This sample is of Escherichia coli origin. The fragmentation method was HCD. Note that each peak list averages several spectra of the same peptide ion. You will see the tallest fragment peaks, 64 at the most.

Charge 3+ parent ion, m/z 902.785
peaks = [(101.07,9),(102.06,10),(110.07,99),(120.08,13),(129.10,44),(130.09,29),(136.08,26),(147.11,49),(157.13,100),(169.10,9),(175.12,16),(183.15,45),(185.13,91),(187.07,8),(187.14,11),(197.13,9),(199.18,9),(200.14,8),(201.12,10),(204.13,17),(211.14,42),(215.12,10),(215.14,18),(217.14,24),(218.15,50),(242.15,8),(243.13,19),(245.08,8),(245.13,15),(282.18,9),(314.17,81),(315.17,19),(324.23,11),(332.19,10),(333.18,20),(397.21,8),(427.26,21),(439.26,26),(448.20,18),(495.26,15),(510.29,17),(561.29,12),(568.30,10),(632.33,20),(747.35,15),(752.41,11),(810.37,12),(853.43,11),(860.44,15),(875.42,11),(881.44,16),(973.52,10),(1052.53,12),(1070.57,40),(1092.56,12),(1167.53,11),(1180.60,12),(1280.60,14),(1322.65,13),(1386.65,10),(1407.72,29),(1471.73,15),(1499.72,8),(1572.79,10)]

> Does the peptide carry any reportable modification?
Yes. To report: a sodium ion in place of a proton on E3 and oxidation on M8.

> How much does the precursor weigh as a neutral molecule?
2705.333 Da [(m/z − 1.00728) × 3].

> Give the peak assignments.
157.13 a2, 110.07 imm(H), 185.13 b2, 218.15 y2, 147.11 y1, 183.15 int. PL-CO, 129.10 y1-H2O, 211.14 int. PL, 1070.57 y10, 130.09 y1-NH3, 439.26 int. PLID, 136.08 imm(Y), 632.33 y6, 333.18 y3, 315.17 y3-H2O, 448.20 y4, 510.29 int. PLIDA, 881.44 precursor-CH4SO+++, 860.44 y8, 1471.73 a14, 747.35 y7, 1322.65 b13-CH4SO, 561.29 y5, 324.23 int. PLI, 1572.79 b15-CH4SO, 201.12 y2-NH3, 1386.65 b13, 973.52 y9, 101.07 imm(Q), 187.07 int. DA, 200.14 y2-H2O, 1499.72 b14

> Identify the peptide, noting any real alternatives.
AIELLGTM(+15.99)QGGYNIHPLIDALDDAK + a sodium ion in place of a proton (+21.982 Da) (site open)
Conf.: 0.99

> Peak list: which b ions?
b2, b13 and b14.

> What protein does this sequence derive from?
Aconitate hydratase B (acnB, P36683), residues 86 to 110.